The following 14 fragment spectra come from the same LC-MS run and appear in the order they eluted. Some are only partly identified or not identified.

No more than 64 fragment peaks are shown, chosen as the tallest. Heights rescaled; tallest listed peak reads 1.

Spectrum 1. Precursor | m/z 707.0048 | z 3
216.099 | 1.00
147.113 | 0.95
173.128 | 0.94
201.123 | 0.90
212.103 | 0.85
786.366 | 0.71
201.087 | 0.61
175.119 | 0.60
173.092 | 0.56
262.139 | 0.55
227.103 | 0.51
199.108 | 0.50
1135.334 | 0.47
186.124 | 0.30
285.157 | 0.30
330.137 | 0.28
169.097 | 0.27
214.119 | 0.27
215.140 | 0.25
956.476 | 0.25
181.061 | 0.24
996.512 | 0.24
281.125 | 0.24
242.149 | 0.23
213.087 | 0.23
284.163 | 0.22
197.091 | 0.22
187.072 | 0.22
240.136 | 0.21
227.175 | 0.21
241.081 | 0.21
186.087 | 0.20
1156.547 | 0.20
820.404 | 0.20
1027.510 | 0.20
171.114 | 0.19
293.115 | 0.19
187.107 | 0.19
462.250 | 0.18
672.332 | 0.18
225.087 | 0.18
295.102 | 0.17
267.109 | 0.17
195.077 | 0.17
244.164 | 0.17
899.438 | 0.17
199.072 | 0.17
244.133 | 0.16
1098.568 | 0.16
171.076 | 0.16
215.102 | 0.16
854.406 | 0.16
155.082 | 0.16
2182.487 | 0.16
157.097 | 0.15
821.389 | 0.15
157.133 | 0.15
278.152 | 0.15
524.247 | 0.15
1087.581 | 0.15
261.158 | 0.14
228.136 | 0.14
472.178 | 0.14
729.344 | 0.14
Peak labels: 175.12 y1 +R, 672.33 y5, 729.34 y6 +G, 786.37 y7 +G, 899.44 y8 +I, 956.48 y9 +G, 1027.51 y10 +A, 1156.55 y11 +E, 216.10 b2 +SQ, 330.14 b3 +N, 199.07 b2-NH3, 214.12 internal-GGV, 228.14 internal-GIG, 242.15 internal-AGI, 285.16 internal-GIGG
Plausible peptides:
1) SQNVYELQEAGIGGVC(cam)HTR selected as M+1, probable, 95%
Modifications: carbamidomethylation on C16
Elemental formula: C88H140N28O31S

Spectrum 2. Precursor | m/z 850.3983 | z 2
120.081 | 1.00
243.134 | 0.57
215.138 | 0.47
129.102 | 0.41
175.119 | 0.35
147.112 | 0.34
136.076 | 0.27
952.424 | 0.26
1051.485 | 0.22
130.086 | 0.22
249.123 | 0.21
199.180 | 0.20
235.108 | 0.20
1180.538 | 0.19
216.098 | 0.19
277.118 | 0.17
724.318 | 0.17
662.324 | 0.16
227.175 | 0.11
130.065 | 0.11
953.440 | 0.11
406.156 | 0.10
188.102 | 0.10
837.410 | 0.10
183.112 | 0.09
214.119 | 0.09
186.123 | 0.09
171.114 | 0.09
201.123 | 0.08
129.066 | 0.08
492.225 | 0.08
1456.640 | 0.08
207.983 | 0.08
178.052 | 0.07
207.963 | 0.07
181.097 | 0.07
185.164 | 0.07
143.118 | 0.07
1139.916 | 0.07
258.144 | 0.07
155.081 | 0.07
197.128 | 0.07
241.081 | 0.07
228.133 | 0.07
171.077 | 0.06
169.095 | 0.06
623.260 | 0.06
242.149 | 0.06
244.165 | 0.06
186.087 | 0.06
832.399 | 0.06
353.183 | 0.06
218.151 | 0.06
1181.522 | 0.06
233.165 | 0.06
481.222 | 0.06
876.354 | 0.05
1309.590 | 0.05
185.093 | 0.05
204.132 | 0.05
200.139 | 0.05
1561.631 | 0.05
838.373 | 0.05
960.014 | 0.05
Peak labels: 147.11 y1 +K, 492.23 y4 +SEE, 623.26 y5 +M, 724.32 y6 +T, 837.41 y7 +I, 952.42 y8 +D, 1051.49 y9 +V, 1180.54 y10 +E, 1309.59 y11 +E, 1456.64 y12 +F, 243.13 b2 +IE, 129.10 y1-H2O, 130.09 y1-NH3, 258.14 y2-H2O, 215.14 a2, 249.12 internal-EF-CO, 277.12 internal-EF, 120.08 immonium F
Plausible peptides:
1) IEFEEVDITMSEEK selected as M+1, confident, 99%
Modifications: none
Elemental formula: C73H115N15O29S

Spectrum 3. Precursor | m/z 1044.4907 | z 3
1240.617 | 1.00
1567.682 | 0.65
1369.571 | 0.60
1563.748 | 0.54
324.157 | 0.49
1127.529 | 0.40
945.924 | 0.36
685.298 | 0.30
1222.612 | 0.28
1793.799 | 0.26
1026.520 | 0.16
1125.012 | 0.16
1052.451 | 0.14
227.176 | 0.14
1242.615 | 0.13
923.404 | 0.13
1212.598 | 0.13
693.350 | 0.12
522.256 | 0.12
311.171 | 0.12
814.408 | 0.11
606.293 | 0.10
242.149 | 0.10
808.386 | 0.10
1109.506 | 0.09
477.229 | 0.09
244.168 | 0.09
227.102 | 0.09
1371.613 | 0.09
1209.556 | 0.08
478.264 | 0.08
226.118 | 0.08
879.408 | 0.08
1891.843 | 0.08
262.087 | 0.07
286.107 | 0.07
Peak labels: 693.35 y5, 808.39 y6 +D, 923.40 y7 +D, 1052.45 y8 +E, 1369.57 y11 +PGY, 685.30 y11^2, 1567.68 y13 +PT, 1793.80 y15 +PE, 945.92 y16^2 +P, 814.41 b8, 1127.53 b11 +PSE, 1240.62 b12 +L, 1563.75 b15 +PPE, 1109.51 b11-H2O, 1222.61 b12-H2O, 227.10 internal-PE, 324.16 internal-PPE, 522.26 internal-PPEPT
Plausible peptides:
1) EAAESLGRPSELPPEPTPGYEDDEEFLR selected as M+1, probable, 90%
Modifications: none
Elemental formula: C136H204N34O51

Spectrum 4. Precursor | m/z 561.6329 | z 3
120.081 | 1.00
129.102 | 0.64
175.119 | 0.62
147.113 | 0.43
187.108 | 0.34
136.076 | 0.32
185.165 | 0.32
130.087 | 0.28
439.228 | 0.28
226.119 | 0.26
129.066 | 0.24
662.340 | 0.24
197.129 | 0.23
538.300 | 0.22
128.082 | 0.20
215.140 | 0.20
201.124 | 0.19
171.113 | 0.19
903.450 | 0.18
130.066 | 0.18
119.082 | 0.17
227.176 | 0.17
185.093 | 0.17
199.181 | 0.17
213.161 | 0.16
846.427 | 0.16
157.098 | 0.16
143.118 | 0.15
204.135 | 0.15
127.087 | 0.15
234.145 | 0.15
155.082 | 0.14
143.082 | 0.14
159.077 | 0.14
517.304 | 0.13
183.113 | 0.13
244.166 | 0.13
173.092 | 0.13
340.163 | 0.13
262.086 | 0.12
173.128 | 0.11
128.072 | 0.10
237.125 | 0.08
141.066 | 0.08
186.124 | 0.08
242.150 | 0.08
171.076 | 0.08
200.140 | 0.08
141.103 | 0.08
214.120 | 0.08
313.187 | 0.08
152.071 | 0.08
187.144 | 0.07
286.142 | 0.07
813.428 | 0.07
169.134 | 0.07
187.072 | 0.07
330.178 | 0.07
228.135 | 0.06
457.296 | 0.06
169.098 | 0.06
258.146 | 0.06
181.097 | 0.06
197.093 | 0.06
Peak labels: 175.12 y1 +R, 662.34 y5, 846.43 y7 +PS, 903.45 y8 +G, 226.12 b2 +PQ, 340.16 b3 +N, 439.23 b4 +V, 538.30 b5 +V, 313.19 internal-NVV, 120.08 immonium F
Plausible peptides:
1) PQNVVLQGPSPWGFR selected as M+1, confident, 99%
Modifications: none
Elemental formula: C78H116N22O20

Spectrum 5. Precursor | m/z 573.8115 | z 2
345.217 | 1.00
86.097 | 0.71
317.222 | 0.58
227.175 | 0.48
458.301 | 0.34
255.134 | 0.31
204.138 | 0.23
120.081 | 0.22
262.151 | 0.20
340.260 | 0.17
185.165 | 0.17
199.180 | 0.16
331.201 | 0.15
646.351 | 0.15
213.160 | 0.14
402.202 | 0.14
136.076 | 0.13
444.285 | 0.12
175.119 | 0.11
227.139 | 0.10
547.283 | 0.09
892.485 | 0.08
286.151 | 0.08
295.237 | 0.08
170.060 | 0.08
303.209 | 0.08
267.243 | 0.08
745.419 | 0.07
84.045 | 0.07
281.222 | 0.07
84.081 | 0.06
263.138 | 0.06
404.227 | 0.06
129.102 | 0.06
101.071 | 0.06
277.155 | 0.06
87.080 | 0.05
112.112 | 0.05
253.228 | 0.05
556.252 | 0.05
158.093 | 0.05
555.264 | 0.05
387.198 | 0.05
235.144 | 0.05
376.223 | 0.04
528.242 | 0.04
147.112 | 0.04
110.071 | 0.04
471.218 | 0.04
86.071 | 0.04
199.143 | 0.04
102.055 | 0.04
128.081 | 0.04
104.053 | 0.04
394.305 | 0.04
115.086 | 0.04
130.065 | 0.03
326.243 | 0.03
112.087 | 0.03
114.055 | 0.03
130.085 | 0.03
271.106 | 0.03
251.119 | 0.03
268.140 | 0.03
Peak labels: 175.12 y1 +R, 262.15 y2 +S, 547.28 y5 +GLD, 646.35 y6 +V, 745.42 y7 +V, 892.49 y8 +F, 255.13 b2 +(+26)-ID, 402.20 b3 +F, 158.09 y1-NH3, 112.11 a1, 227.14 a2, 86.10 immonium L/I, 112.09 immonium R-NH3, 120.08 immonium F
Plausible peptides:
1) (+26)-IDFVVGLDSR, probable, 85%
2) something unlisted, unlikely, 15%
Modifications: an acetaldehyde adduct on the N-terminus

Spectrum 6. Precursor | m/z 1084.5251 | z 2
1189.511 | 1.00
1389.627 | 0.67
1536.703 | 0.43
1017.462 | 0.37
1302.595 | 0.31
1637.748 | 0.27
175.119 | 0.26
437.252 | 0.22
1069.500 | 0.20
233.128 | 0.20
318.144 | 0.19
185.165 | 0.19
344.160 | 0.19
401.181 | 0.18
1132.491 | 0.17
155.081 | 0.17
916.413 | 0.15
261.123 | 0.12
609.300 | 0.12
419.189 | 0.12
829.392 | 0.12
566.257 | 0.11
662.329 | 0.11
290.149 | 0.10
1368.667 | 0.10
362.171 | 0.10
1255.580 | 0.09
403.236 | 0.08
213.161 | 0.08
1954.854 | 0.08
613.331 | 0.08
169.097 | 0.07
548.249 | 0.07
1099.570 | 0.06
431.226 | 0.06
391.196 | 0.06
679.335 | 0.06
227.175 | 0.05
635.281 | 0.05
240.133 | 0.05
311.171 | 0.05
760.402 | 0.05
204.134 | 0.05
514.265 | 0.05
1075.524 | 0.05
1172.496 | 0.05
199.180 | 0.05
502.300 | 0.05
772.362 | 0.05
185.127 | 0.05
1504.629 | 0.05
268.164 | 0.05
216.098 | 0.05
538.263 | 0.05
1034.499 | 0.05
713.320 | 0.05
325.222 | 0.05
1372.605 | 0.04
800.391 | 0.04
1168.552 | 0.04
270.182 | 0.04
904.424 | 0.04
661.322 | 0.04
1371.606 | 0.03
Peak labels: 175.12 y1 +R, 437.25 y3 +YV, 609.30 y5 +GD, 772.36 y6 +Y, 829.39 y7 +G, 916.41 y8 +S, 1017.46 y9 +T, 1132.49 y10 +D, 1189.51 y11 +G, 1302.60 y12 +I, 1389.63 y13 +S, 1536.70 y14 +F, 1637.75 y15 +T, 213.16 b2 +VL, 270.18 b3 +G, 1172.50 y11-NH3, 1371.61 y13-H2O, 1372.61 y13-NH3, 613.33 b6-H2O, 760.40 b7-H2O, 185.17 a2, 155.08 internal-GP, 233.13 internal-PY-CO, 261.12 internal-PY, 268.16 internal-LGP, 318.14 internal-GPY, 344.16 internal-PYT-H2O, 362.17 internal-PYT, 431.23 internal-LGPY
Plausible peptides:
1) VLGPYTFSIGDTSGYGDYVR selected as M+1, confident, 99%
Modifications: none
Elemental formula: C99H143N23O32

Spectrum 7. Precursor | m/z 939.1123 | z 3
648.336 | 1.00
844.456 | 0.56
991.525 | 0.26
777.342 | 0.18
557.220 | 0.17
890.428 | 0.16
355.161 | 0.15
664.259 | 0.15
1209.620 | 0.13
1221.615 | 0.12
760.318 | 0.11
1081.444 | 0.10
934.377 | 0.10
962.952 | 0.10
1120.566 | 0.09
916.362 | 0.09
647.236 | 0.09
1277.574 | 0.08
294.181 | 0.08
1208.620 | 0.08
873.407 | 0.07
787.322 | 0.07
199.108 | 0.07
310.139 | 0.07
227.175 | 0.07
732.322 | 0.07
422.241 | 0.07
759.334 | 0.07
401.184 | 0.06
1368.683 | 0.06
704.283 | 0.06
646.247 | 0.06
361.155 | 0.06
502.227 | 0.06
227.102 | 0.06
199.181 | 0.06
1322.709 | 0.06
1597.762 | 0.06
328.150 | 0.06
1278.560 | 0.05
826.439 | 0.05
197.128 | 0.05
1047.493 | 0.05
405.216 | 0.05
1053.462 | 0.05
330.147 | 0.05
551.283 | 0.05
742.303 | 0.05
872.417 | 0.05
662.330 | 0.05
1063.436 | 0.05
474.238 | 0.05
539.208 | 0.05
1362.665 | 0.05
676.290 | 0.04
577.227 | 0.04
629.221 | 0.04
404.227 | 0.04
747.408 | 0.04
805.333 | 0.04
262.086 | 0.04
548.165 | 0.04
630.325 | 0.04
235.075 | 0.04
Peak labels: 294.18 y2 +FK, 422.24 y3 +Q, 551.28 y4 +E, 648.34 y5 +P, 747.41 y6 +V, 844.46 y7 +P, 991.53 y8 +F, 1120.57 y9 +E, 1221.62 y10 +T, 1368.68 y11 +F, 1597.76 y14 +GGD, 962.95 y17^2 +PTE, 664.26 b6, 777.34 b7 +L, 890.43 b8 +I, 404.23 y3-H2O, 405.22 y3-NH3, 630.33 y5-H2O, 826.44 y7-H2O, 548.17 b5-NH3, 646.25 b6-H2O, 647.24 b6-NH3, 759.33 b7-H2O, 760.32 b7-NH3, 872.42 b8-H2O, 873.41 b8-NH3, 197.13 internal-PV, 199.11 internal-PT, 199.18 internal-LI-CO, 227.10 internal-PE, 227.18 internal-LI, 262.09 internal-M(ox)N, 310.14 internal-PTE-H2O, 328.15 internal-PTE, 355.16 internal-PEQ, 361.16 internal-M(ox)NV, 474.24 internal-M(ox)NVL, 502.23 internal-PEQF, 557.22 internal-PTEGGD
Plausible peptides:
1) SSEM(ox)NVLIPTEGGDFTEFPVPEQFK selected as M+1, confident, 99%
Modifications: oxidation on M4
Elemental formula: C126H188N28O43S

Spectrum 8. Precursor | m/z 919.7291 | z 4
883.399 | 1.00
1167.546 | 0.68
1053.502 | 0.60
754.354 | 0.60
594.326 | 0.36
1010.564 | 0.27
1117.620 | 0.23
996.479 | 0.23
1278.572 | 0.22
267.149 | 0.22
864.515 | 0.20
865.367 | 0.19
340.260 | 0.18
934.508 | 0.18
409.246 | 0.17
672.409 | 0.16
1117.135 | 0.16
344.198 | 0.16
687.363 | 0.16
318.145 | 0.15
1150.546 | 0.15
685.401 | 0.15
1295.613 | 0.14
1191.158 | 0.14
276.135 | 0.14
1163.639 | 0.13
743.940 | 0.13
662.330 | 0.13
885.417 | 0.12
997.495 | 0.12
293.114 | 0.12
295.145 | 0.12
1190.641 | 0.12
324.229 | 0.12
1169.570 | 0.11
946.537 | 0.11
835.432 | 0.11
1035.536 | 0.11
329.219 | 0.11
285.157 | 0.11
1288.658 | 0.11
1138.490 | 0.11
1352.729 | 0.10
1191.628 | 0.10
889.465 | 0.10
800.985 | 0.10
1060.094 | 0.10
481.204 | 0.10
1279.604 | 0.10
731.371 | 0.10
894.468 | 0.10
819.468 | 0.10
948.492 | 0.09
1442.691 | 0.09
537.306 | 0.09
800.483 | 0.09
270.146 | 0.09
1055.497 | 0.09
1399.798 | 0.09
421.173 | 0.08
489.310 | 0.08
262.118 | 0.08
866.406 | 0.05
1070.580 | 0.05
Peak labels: 409.25 y3 +YVK, 537.31 y5 +GA, 594.33 y6 +G, 754.35 y7 +C(cam), 883.40 y8 +E, 996.48 y9 +I, 1053.50 y10 +G, 1167.55 y11 +N, 1295.61 y12 +Q, 1442.69 y13 +F, 329.22 b3 +LSK, 672.41 b6 +PFV, 819.47 b7 +F, 934.51 b8 +D, 1035.54 b9 +T, 1163.64 b10 +K, 743.94 b13^2 +PLI, 800.48 b14^2 +I, 864.52 b15^2 +Q, 1010.56 b17^2 +YE, 1060.09 b18^2 +V, 1117.14 b19^2 +N, 1190.64 b20^2 +F, 1278.57 y12-NH3, 262.12 internal-NF, 276.14 internal-FQ, 285.16 internal-NGI, 293.11 internal-YE, 324.23 internal-PLI, 340.26 internal-LII, 344.20 internal-PFV, 421.17 internal-QYE, 800.99 b14^2 M+1
Plausible peptides:
1) LSKPFVFDTKPLIIQYEVNFQNGIEC(cam)GGAYVK selected as M+1, probable, 90%
2) LSKPFVFDTKPLIIQYEVN(deam)FQNGIEC(cam)GGAYVK, unlikely, 10%
Modifications: carbamidomethylation on C26
Elemental formula: C171H260N40O48S

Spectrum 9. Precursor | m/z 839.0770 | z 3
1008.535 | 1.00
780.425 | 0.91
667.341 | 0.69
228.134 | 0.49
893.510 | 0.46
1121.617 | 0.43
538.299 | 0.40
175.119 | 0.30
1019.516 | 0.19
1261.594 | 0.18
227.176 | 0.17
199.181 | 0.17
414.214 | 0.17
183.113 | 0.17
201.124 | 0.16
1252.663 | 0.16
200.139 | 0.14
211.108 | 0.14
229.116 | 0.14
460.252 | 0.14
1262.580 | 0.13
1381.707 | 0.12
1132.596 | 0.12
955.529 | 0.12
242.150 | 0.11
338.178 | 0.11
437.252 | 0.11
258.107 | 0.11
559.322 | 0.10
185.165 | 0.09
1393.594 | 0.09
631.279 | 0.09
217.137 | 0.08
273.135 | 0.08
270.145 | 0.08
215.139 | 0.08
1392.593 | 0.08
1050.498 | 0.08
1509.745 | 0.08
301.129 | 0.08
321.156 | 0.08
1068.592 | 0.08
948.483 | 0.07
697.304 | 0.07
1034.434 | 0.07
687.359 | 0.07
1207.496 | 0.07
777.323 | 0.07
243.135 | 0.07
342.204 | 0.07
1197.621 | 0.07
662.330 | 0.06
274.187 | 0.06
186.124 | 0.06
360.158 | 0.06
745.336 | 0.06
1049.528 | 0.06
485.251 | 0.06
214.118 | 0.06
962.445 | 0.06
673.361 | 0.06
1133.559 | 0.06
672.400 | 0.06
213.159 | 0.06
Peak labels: 175.12 y1 +R, 437.25 y3 +VY, 538.30 y4 +T, 667.34 y5 +E, 780.43 y6 +I, 893.51 y7 +I, 1008.54 y8 +D, 1121.62 y9 +I, 1252.66 y10 +M, 1381.71 y11 +E, 1050.50 y17^2, 228.13 b2 +IN, 414.21 b3 +W, 485.25 b4 +A, 631.28 b10^2, 1392.59 b11 +M, 321.16 y2-NH3, 211.11 b2-NH3, 200.14 a2, 183.11 internal-TV-H2O, 199.18 internal-II-CO, 201.12 internal-TV, 215.14 internal-IE-CO, 227.18 internal-II, 243.14 internal-IE, 258.11 internal-QE, 273.14 internal-NW-CO, 301.13 internal-NW, 342.20 internal-IDI, 360.16 internal-MID, 1393.59 b11 M+1
Plausible peptides:
1) INWAM(ox)EDKQEMIDIIETVYR selected as M+2, confident, 99%
Modifications: oxidation on M5
Elemental formula: C110H173N27O36S2

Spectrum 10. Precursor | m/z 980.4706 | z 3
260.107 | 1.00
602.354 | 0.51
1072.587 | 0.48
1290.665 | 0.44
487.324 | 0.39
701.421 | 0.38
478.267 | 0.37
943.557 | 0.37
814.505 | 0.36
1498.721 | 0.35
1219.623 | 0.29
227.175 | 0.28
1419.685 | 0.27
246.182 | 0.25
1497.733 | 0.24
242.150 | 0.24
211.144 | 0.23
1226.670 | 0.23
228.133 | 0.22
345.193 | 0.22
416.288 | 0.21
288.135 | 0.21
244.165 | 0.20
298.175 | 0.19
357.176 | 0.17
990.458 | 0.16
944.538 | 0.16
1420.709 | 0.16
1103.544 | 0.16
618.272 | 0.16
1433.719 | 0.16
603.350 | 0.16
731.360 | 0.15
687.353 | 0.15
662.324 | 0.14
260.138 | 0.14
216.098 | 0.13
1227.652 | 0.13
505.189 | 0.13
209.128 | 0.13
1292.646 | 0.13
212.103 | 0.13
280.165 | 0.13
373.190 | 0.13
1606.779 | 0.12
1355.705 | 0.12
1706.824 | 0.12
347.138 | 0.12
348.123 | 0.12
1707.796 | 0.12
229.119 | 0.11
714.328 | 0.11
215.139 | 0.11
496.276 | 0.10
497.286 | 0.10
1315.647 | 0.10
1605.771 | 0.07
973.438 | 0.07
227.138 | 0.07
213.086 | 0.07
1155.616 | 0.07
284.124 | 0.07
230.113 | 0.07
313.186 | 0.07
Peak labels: 246.18 y2 +VK, 416.29 y4 +GL, 487.32 y5 +A, 244.17 y5^2, 602.35 y6 +D, 701.42 y7 +V, 814.51 y8 +L, 943.56 y9 +E, 1072.59 y10 +E, 1219.62 y11 +M(ox), 1290.67 y12 +A, 1419.69 y13 +E, 1605.77 y14 +W, 1706.82 y15 +T, 260.11 b3 +GMA, 373.19 b4 +I, 990.46 b10, 1103.54 b11 +L, 1226.67 y12-CH4SO, 1355.71 y13-CH4SO, 973.44 b10-NH3, 345.19 a4, 212.10 internal-QT-H2O, 216.10 internal-NT, 227.18 internal-IL, 229.12 internal-DI, 230.11 internal-QT, 242.15 internal-LQ, 260.14 internal-TW-CO, 288.14 internal-TW, 348.12 internal-EAM(ox), 357.18 internal-DAGL, 1606.78 y14 M+1
Plausible peptides:
1) GMAISSNTDILQTWEAM(ox)EELVDAGLVK selected as M+2, possible, 45%
2) GMAISSNTDILQ(deam)TWEAM(ox)EELVDAGLVK selected as M+1, possible, 40%

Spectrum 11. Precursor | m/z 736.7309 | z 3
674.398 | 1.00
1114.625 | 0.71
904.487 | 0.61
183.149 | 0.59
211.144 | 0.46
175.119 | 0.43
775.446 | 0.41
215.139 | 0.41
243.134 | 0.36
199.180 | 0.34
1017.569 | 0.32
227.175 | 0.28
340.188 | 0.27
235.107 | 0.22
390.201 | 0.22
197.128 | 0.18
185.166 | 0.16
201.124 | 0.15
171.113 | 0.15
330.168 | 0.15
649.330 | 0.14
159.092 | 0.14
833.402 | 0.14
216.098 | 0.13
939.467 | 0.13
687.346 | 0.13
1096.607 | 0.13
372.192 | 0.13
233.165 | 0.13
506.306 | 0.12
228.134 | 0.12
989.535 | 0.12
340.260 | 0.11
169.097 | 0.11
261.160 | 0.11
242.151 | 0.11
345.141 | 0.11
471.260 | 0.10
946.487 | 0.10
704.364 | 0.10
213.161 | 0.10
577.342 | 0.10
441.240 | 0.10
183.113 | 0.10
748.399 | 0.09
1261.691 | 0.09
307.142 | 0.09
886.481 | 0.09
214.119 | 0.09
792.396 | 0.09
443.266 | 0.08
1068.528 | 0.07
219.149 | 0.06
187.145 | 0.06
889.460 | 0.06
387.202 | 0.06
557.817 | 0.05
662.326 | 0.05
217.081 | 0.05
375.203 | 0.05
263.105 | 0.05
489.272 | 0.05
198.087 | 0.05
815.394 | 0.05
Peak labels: 175.12 y1 +R, 506.31 y4 +FAI, 577.34 y5 +A, 674.40 y6 +P, 775.45 y7 +T, 904.49 y8 +E, 1017.57 y9 +L, 1114.63 y10 +P, 557.82 y10^2, 1261.69 y11 +F, 243.13 b2 +EL, 390.20 b3 +F, 489.27 b4 +V, 704.36 b6 +QS, 833.40 b7 +E, 946.49 b8 +I, 886.48 y8-H2O, 1096.61 y10-H2O, 372.19 b3-H2O, 471.26 b4-H2O, 815.39 b7-H2O, 215.14 a2, 169.10 internal-PA, 183.15 internal-PL-CO, 198.09 internal-QS-H2O, 211.14 internal-PL, 216.10 internal-QS, 217.08 internal-SE, 228.13 internal-VQ, 233.17 internal-LF-CO, 261.16 internal-LF, 330.17 internal-SEI, 340.19 internal-PLE, 345.14 internal-QSE, 375.20 internal-FVQ, 387.20 internal-PAFA
Plausible peptides:
1) ELFVQSEIFPLETPAFAIR selected as M+1, confident, 99%
Modifications: none
Elemental formula: C105H159N23O29

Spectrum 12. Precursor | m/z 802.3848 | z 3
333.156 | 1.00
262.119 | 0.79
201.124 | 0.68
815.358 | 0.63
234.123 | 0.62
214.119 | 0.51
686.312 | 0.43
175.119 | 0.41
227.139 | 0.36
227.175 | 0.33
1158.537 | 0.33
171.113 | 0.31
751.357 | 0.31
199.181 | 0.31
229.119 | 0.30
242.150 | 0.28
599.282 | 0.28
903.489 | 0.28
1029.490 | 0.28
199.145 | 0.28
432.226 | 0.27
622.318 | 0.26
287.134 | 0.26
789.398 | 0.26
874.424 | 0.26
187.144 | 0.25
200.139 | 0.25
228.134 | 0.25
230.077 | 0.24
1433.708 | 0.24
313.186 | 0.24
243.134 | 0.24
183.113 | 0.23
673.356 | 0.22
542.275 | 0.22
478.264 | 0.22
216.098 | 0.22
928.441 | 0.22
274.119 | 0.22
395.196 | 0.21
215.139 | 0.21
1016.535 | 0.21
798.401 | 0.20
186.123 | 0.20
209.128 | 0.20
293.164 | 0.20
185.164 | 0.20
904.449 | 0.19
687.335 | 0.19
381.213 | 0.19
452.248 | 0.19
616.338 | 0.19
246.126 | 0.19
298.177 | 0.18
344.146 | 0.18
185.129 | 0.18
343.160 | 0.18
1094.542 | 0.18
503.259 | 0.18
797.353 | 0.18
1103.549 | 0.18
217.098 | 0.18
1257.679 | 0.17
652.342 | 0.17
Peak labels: 395.20 y3 +M(ox)TK, 542.28 y4 +F, 599.28 y5 +G, 686.31 y6 +S, 815.36 y7 +E, 928.44 y8 +I, 1029.49 y9 +T, 1158.54 y10 +E, 262.12 b2 +NF, 333.16 b3 +A, 432.23 b4 +V, 503.26 b5 +A, 616.34 b6 +L, 874.42 b8 +EE, 478.26 y4-CH4SO, 622.32 y6-CH4SO, 751.36 y7-CH4SO, 797.35 y7-H2O, 234.12 a2, 242.15 internal-AVA
Plausible peptides:
1) NFAVALEEVC(cam)IETIESGFM(ox)TK selected as M+1, confident, 99%
Modifications: carbamidomethylation on C10 and oxidation on M19
Elemental formula: C105H166N24O36S2

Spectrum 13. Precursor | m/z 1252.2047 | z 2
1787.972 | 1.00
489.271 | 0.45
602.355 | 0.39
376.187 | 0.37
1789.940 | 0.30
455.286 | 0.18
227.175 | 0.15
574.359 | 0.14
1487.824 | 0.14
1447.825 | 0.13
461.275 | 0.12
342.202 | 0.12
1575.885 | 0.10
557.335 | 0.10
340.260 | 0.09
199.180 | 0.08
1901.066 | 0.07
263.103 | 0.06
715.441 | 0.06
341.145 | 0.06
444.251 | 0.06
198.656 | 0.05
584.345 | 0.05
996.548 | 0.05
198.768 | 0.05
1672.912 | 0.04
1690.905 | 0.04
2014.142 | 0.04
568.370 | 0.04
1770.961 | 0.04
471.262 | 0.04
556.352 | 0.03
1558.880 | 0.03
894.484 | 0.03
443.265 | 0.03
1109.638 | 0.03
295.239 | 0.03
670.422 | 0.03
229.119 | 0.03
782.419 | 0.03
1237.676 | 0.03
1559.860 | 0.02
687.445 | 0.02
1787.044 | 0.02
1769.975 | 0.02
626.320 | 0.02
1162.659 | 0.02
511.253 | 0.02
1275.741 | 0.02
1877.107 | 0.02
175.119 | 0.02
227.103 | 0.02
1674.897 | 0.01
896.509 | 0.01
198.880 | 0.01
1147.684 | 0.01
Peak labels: 626.32 y6, 782.42 y7 +R, 996.55 y9 +TL, 1109.64 y10 +L, 1237.68 y11 +Q, 1447.83 y13 +PI, 1575.89 y14 +Q, 1690.91 y15 +D, 1787.97 y16 +P, 894.48 y16^2, 1901.07 y17 +I, 2014.14 y18 +L, 263.10 b2 +FD, 376.19 b3 +L, 489.27 b4 +I, 602.36 b5 +L, 715.44 b6 +I, 1877.11 b16, 227.10 y2-NH3, 511.25 y5-H2O, 1558.88 y14-NH3, 1672.91 y15-H2O, 1769.98 y16-H2O, 1770.96 y16-NH3, 471.26 b4-H2O, 584.35 b5-H2O, 461.28 a4, 574.36 a5, 687.45 a6, 199.18 internal-LI-CO, 227.18 internal-LI, 229.12 internal-DL, 340.26 internal-LIL, 341.15 internal-PDQ, 342.20 internal-DLI, 455.29 internal-DLIL
Plausible peptides:
1) FDLILIPDQPIQLTLRPLDGQP selected as M+1, confident, 99%
Modifications: none
Elemental formula: C116H188N28O33

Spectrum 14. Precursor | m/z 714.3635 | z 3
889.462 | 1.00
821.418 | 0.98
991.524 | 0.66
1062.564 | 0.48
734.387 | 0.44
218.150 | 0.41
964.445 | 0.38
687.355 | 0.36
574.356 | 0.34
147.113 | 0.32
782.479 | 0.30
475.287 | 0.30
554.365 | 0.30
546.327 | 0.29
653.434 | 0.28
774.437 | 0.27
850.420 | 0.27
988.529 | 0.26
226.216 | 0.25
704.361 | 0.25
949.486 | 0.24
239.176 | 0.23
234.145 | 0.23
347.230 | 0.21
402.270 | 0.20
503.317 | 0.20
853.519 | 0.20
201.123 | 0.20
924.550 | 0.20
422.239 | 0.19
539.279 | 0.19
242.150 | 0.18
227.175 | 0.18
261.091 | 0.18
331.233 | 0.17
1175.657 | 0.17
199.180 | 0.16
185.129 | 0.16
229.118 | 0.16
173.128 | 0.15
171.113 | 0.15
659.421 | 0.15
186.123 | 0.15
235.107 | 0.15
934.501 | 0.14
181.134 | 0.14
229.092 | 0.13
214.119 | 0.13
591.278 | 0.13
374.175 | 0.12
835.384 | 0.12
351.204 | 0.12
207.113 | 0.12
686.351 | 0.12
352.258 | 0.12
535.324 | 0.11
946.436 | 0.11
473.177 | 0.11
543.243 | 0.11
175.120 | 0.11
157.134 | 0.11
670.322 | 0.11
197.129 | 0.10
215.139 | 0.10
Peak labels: 147.11 y1 +K, 218.15 y2 +A, 331.23 y3 +I, 402.27 y4 +A, 503.32 y5 +T, 574.36 y6 +A, 734.39 y7 +C(cam), 821.42 y8 +S, 934.50 y9 +L, 991.52 y10 +G, 1062.56 y11 +A, 235.11 b2 +FS, 591.28 b5 +VEQ, 704.36 b6 +L, 964.45 b8 +ME, 201.12 y2-NH3, 686.35 b6-H2O, 946.44 b8-H2O, 207.11 a2, 157.13 internal-LA-CO, 171.11 internal-GL, 185.13 internal-LA, 229.12 internal-VE, 242.15 internal-QL, 261.09 internal-ME, 374.18 internal-LME, 687.36 b6-H2O M+1
Plausible peptides:
1) FSVEQLMELAGLSC(cam)ATAIAK selected as M+2, confident, 99%
Modifications: carbamidomethylation on C14
Elemental formula: C93H155N23O30S2

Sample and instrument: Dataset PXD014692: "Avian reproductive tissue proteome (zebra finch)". Origin (species): Taeniopygia guttata. The sample: run type: fraction series; extract: RIPA buffer protein extract, SDS-PAGE in-gel tryptic digest. Digestion: trypsin. Instrument: Q Exactive; fragmentation: HCD.